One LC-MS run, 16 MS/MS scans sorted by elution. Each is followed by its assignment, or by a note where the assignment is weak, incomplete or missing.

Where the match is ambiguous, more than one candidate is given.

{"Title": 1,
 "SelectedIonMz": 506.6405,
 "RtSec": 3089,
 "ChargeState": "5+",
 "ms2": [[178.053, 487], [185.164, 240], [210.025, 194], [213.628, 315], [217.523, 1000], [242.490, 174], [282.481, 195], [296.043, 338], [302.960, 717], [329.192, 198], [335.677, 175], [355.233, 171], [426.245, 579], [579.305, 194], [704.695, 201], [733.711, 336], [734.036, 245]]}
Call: WLSDEHTGNSDNWREFKPGPR picked at isotope +1 (60%); else something unlisted (40%)
Neutral mass: 2528.166 Da (M+1 peak)
Identified fragments: 213.628 [y(4)++]; 329.192 [y(3)]; 426.245 [y(4)]

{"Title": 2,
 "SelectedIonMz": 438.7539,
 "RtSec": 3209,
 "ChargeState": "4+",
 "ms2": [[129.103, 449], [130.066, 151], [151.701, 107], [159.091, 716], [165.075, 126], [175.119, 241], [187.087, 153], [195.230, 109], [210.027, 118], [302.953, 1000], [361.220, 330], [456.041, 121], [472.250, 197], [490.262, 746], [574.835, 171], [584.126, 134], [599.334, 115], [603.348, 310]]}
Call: LKNPKNPGLWLESVR picked at isotope +1 (90%)
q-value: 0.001
Source protein: Pre-mRNA-processing factor 6 (PRPF6, O94906)
Position in protein: 771-785
Neutral mass: 1750.986 Da (M+1 peak)
Identified fragments: 159.091 [W immonium]; 175.119 [y(1)]; 361.220 [y(3)]; 472.250 [y(4)-H2O]; 490.262 [y(4)]; 574.835 [b(10)++]; 603.348 [y(5)]

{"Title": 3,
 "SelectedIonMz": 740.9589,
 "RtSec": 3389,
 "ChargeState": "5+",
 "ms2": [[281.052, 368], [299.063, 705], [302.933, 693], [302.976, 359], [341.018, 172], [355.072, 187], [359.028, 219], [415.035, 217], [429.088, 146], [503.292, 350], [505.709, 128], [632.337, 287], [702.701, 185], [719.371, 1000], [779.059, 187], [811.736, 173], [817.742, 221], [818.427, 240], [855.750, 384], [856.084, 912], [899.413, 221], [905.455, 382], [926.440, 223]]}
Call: KTQQLHPVLQKPSVFGNDSDDDDETSVSESLQR picked at isotope +1 (25%); else KTQQLHPVLQKPSVFGN(+0.98)DSDDDDETSVSESLQR (10%); else KTQQLHPVLQ(+0.98)KPSVFGNDSDDDDETSVSESLQR (5%); else KTQQ(+0.98)LHPVLQKPSVFGNDSDDDDETSVSESLQR (5%); else something unlisted (55%)
Neutral mass: 3699.758 Da (M+1 peak)
Identified fragments, assuming the first: 503.292 [y(4)]; 632.337 [y(5)]; 719.371 [y(6)]; 779.059 [b(21)+++]; 818.427 [y(7)]; 855.750 [b(23)+++]; 856.084 [b(23)+++ iso1]; 905.455 [y(8)]

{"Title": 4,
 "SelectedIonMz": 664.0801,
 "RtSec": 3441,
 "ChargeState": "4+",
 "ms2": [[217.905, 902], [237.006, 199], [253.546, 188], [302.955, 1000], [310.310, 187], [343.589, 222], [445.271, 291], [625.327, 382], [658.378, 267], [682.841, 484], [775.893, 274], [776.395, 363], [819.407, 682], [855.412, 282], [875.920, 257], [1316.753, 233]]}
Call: ISKQQEGSSASSVDLGQMFIN(+0.98)NRR (30%); else ISKQQEGSSASSVDLGQMFINN(+0.98)RR (15%); else ISKQQEGSSASSVDLGQ(+0.98)MFINNRR (10%); else something unlisted (45%)
The site of the modification is ambiguous.
Neutral mass: 2652.291 Da
Identified fragments, assuming the first: 625.327 [y(10)++]; 682.841 [y(11)++]; 775.893 [y(13)++]; 776.395 [y(13)++ iso1]; 819.407 [y(14)++]

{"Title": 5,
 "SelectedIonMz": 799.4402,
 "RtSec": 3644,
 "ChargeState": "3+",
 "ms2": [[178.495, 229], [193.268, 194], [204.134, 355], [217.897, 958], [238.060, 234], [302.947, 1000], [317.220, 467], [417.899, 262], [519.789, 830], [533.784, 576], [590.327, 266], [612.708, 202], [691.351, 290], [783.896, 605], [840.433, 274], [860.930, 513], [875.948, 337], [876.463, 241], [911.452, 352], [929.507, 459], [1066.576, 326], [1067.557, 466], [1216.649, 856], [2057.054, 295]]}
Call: ILSDRVASSHISDANLANTIIGK picked at isotope +1 (90%)
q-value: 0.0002
Neutral mass: 2395.299 Da (M+1 peak)
Identified fragments: 204.134 [y(2)]; 317.220 [y(3)]; 533.784 [b(10)++]; 590.327 [b(11)++]; 691.351 [b(13)++]; 783.896 [b(15)++]; 840.433 [b(16)++]; 875.948 [b(17)++]; 929.507 [b(9)]; 1066.576 [b(10)]; 1216.649 [y(12)]

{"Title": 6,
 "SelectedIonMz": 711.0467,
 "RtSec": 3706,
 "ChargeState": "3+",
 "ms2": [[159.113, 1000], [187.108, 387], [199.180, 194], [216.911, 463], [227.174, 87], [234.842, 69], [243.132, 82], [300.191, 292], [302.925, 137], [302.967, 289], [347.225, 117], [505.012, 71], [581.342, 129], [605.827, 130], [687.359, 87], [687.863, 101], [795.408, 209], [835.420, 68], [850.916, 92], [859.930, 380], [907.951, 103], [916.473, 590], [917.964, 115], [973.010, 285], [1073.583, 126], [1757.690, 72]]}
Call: SVILECLYHQNDKQISIK (90%)
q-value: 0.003
Source protein: Histone acetyltransferase KAT6A (KAT6A, Q92794)
Position in protein: 697-714
Neutral mass: 2130.118 Da
Identified fragments: 159.113 [a(2)]; 187.108 [b(2)]; 199.180 [int IL-CO]; 227.174 [int IL]; 243.132 [int LE]; 300.191 [b(3)]; 347.225 [y(3)]; 605.827 [y(10)++]; 687.359 [y(11)++]; 687.863 [y(11)++ iso1]; 795.408 [y(13)++]; 850.916 [y(14)-H2O++]; 859.930 [y(14)++]; 907.951 [y(15)-NH3++]; 916.473 [y(15)++]; 973.010 [y(16)++]; 1073.583 [y(9)]

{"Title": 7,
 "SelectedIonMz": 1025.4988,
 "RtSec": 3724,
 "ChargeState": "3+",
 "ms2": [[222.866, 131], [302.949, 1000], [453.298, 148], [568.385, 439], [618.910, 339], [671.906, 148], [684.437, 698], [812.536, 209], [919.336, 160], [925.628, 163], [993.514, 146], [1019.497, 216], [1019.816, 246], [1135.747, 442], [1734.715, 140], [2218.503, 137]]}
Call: KSKDEEEDEESDDADDTPILKPVSLLR picked at isotope +1 (60%); else something unlisted (40%)
Neutral mass: 3073.475 Da (M+1 peak)
Identified fragments: 568.385 [y(10)++]; 618.910 [y(11)++]; 684.437 [y(6)]; 812.536 [y(7)]; 919.336 [b(16)++]; 925.628 [y(8)]; 1019.497 [parent-NH3+++]; 1135.747 [y(10)]

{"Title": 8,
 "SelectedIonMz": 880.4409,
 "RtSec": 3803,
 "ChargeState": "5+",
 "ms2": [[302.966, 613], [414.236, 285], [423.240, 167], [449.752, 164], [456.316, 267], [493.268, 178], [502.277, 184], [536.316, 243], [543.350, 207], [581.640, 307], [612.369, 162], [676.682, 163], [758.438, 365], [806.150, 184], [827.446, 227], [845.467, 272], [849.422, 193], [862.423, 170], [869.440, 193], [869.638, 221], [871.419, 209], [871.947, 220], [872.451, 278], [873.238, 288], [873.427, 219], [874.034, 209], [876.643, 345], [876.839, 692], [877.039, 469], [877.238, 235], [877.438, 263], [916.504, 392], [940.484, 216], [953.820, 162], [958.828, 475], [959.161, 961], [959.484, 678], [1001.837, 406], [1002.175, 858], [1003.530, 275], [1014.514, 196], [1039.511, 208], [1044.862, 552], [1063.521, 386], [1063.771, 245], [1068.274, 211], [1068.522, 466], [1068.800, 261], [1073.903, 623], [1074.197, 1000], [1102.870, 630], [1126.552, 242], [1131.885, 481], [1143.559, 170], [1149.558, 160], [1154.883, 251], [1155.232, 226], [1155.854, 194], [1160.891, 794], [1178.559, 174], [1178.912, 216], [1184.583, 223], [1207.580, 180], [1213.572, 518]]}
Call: none found
Neutral mass: 4397.168 Da

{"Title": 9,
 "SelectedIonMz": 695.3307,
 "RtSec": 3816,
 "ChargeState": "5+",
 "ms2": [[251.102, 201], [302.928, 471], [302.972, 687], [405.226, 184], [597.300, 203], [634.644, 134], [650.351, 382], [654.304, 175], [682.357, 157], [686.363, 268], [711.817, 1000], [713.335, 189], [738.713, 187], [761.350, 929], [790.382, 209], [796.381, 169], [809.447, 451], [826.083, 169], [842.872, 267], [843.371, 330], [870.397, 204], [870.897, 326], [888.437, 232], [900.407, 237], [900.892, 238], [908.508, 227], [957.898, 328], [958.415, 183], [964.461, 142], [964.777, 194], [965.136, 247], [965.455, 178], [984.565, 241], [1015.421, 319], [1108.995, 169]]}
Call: LISDKIGSLGLGTGEDDDYVDDFNSTSHRSEK picked at isotope +2 (90%)
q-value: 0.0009
Source protein: Centrosomal protein 43 (CEP43, O95684)
Position in protein: 319-350
Neutral mass: 3471.617 Da (M+2 peak)
Identified fragments: 654.304 [y(11)++]; 711.817 [y(12)++]; 761.350 [y(13)++]; 842.872 [y(14)++]; 843.371 [y(14)++ iso1]; 900.407 [y(15)++]; 957.898 [y(16)++]; 984.565 [b(10)]; 1015.421 [y(17)++]

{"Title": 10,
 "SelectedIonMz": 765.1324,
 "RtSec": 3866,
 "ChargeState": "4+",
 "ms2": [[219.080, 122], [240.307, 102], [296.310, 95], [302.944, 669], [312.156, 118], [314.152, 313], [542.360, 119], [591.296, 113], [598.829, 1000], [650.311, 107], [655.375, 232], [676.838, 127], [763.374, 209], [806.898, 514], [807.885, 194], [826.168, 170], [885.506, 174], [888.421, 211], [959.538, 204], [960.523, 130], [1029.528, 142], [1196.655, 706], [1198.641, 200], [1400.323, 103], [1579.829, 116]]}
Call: VTM(+15.99)TKVTLENFYSNLIAQHEEREMR picked at isotope +2 (60%); else something unlisted (40%)
Neutral mass: 3056.500 Da (M+2 peak)
Identified fragments: 591.296 [y(4)]; 763.374 [y(12)++]; 806.898 [y(13)++]; 888.421 [y(14)++]

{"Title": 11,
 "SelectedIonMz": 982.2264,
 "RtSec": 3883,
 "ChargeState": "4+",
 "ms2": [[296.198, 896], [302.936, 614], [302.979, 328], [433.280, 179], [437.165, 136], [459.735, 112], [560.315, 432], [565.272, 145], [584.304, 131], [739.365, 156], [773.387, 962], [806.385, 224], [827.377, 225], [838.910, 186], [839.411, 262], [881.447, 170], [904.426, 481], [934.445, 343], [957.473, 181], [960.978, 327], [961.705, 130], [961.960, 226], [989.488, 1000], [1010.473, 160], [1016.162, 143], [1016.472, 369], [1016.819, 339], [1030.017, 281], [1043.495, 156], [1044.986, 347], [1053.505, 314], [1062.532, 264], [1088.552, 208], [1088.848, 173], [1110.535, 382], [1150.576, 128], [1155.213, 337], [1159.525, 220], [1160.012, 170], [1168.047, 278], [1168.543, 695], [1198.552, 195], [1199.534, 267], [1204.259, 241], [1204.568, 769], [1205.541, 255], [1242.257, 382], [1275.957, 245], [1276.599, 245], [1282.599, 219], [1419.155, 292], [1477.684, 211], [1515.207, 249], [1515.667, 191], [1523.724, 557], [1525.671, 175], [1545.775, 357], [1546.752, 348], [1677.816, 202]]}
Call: VTLFSDSKPLGSEDIDNQGLMMPKEEKQMDLNTGR picked at isotope +2 (85%); else something unlisted (15%)
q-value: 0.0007
Source protein: Ribosome biogenesis protein BMS1 homolog (BMS1, Q14692)
Position in protein: 392-426
Neutral mass: 3924.876 Da (M+2 peak)
Identified fragments: 296.198 [b(3)-H2O]; 437.165 [int FSDS]; 560.315 [y(5)]; 773.387 [y(13)++]; 806.385 [y(7)]; 838.910 [y(14)++]; 839.411 [y(14)++ iso1]; 904.426 [y(15)++]; 934.445 [y(8)]; 960.978 [y(16)++]; 989.488 [y(17)++]; 1016.162 [y(27)+++]; 1044.986 [y(18)-NH3++]; 1053.505 [y(18)++]; 1062.532 [y(9)]; 1110.535 [y(19)++]; 1155.213 [y(31)+++]; 1159.525 [y(20)-NH3++]; 1168.047 [y(20)++]; 1168.543 [y(20)++ iso1]; 1515.207 [y(27)-NH3++]; 1523.724 [y(27)++]; 1545.775 [y(13)]

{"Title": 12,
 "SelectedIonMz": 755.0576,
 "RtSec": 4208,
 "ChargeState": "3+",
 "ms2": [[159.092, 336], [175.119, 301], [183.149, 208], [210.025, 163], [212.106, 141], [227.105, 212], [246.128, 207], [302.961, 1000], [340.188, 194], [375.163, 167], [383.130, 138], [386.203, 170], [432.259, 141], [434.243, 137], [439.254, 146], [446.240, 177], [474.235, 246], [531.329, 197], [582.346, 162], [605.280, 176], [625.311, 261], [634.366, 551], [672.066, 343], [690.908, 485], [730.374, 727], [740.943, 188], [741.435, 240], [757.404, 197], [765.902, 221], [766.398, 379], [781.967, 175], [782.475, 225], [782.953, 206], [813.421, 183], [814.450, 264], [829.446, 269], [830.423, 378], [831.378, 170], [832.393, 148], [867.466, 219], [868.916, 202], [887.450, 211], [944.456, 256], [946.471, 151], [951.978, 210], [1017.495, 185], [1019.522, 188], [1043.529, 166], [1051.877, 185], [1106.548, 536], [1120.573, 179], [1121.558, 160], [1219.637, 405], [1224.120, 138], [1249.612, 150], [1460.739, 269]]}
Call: MPGGYVPEIVISEMDIKQQK picked at isotope +1 (90%)
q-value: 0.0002
Source protein: UDP-N-acetylglucosamine transferase subunit ALG13 (ALG13, Q9NP73)
Position in protein: 568-587
Neutral mass: 2262.151 Da (M+1 peak)
Identified fragments: 386.203 [y(3)-NH3]; 531.329 [y(4)]; 605.280 [b(6)]; 741.435 [y(6)-H2O]; 829.446 [y(14)++]; 831.378 [b(8)]; 944.456 [b(9)]; 1019.522 [y(8)]; 1043.529 [b(10)]; 1106.548 [y(9)]; 1219.637 [y(10)]

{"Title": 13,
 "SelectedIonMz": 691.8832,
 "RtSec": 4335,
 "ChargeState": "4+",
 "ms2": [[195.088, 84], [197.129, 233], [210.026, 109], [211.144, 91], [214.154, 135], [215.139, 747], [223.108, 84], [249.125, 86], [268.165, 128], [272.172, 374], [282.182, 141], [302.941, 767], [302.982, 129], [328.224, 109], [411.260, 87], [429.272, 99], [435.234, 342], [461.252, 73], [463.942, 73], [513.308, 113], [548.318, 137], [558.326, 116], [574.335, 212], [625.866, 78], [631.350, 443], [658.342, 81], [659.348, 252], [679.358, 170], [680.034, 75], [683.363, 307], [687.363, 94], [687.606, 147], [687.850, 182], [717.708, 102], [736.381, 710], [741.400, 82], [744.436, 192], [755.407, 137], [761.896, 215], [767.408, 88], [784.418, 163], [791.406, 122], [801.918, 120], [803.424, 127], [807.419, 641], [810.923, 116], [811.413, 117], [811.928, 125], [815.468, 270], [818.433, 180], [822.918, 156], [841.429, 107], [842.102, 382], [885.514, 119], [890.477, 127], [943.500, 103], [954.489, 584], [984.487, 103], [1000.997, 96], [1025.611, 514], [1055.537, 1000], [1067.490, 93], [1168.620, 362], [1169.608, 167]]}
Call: RSKGIAYVEFVDVSSVPLAIGLTGQR picked at isotope +2 (90%)
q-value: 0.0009
Source protein: RNA-binding protein 39 (RBM39, Q14498)
Position in protein: 192-217
Neutral mass: 2763.504 Da (M+2 peak)
Identified fragments: 461.252 [y(4)]; 513.308 [y(10)++]; 574.335 [y(5)]; 631.350 [y(6)]; 683.363 [b(12)++]; 744.436 [y(7)]; 767.408 [b(14)-H2O++]; 810.923 [b(15)-H2O++]; 811.413 [b(15)-NH3++]; 815.468 [y(8)]; 1025.611 [y(10)]

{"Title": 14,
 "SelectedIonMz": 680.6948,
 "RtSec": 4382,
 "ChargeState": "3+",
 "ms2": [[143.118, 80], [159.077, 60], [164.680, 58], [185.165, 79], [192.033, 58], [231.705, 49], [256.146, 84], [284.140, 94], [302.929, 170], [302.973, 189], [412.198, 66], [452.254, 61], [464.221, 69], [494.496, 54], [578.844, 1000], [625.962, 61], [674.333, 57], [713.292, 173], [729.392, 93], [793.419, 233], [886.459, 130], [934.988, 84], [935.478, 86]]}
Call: GLPWQGEDPRSLLQSLSR picked at isotope +1 (90%)
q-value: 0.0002
Source protein: Unconventional myosin-IXb (MYO9B, Q13459)
Position in protein: 752-769
Neutral mass: 2039.063 Da (M+1 peak)
Identified fragments: 143.118 [a(2)]; 256.146 [int PW-CO]; 284.140 [int PW]; 412.198 [int PWQ]; 578.844 [y(10)++]; 713.292 [int PWQGED]; 729.392 [y(13)++]; 793.419 [y(14)++]; 886.459 [y(15)++]; 934.988 [y(16)++]

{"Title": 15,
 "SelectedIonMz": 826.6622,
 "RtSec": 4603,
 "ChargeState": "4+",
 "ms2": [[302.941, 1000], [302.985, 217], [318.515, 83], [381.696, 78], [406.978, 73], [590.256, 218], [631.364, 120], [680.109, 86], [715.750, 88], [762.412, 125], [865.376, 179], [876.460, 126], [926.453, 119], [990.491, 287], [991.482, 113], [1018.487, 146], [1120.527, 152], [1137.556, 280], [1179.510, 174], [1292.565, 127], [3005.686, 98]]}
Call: AVDQHNAEAQDIFGKNLNSLFNNMEELIK picked at isotope +1 (90%)
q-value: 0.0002
Source protein: Kinesin-like protein KIF11 (KIF11, P52732)
Position in protein: 522-550
Neutral mass: 3302.620 Da (M+1 peak)
Identified fragments: 590.256 [b(11)++]; 631.364 [y(5)]; 762.412 [y(6)]; 865.376 [b(8)]; 876.460 [y(7)]; 926.453 [b(17)++]; 990.491 [y(8)]; 1018.487 [b(19)-NH3++]; 1120.527 [y(9)-NH3]; 1137.556 [y(9)]; 1179.510 [b(11)]; 1292.565 [b(12)]

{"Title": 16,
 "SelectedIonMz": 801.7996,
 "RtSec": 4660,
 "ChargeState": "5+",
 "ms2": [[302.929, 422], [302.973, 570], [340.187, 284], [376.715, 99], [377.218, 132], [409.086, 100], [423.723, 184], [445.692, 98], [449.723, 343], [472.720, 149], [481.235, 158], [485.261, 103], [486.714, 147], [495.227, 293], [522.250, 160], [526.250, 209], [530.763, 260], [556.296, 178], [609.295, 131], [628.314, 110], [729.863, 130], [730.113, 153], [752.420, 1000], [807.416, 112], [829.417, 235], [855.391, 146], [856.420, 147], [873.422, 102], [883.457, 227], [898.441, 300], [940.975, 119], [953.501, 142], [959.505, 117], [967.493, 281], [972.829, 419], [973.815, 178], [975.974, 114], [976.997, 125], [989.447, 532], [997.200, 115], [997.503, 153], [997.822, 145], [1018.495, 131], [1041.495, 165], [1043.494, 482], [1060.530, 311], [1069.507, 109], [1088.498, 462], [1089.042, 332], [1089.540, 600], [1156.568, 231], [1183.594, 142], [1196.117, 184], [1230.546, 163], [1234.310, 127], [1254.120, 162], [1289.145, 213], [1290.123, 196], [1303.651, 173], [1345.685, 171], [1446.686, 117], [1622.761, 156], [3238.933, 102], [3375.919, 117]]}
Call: VSSGRDLNC(+57.02)VPEIADTLGAVAKQGFDFLC(+57.02)MPVFHPR picked at isotope +1 (90%)
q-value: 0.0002
Source protein: Protein arginine N-methyltransferase 5 (PRMT5, O14744)
Position in protein: 14-49
Neutral mass: 4003.962 Da (M+1 peak)
Identified fragments: 340.187 [int PEI]; 376.715 [y(6)++]; 377.218 [y(6)++ iso1]; 486.714 [b(9)-NH3++]; 495.227 [b(9)++]; 522.250 [y(8)++]; 526.250 [int PEIAD]; 556.296 [y(4)]; 752.420 [y(6)]; 829.417 [b(8)]; 883.457 [y(7)]; 972.829 [y(26)+++]; 989.447 [b(9)]; 1043.494 [y(8)]; 1060.530 [y(18)++]; 1089.042 [y(19)++]; 1089.540 [y(19)++ iso1]; 1156.568 [y(9)]; 1196.117 [y(21)++]; 1289.145 [y(23)++]; 1303.651 [y(10)]; 1345.685 [y(24)++]; 1622.761 [y(13)]

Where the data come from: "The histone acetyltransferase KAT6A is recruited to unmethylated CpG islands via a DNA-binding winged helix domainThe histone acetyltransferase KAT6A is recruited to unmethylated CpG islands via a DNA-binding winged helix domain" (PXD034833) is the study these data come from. Source organism: Homo sapiens. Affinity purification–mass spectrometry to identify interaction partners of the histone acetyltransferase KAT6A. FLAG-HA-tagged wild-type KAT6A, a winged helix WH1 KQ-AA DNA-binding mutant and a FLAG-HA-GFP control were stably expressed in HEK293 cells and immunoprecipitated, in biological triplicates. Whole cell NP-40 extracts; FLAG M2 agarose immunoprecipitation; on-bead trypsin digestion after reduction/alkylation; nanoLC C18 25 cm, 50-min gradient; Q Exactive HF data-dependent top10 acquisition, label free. The sample: strain: HEK293; material: cells; extract: FLAG immunoprecipitation. Proteins were digested with trypsin. Acquisition details: instrument Q Exactive HF, fragmentation HCD.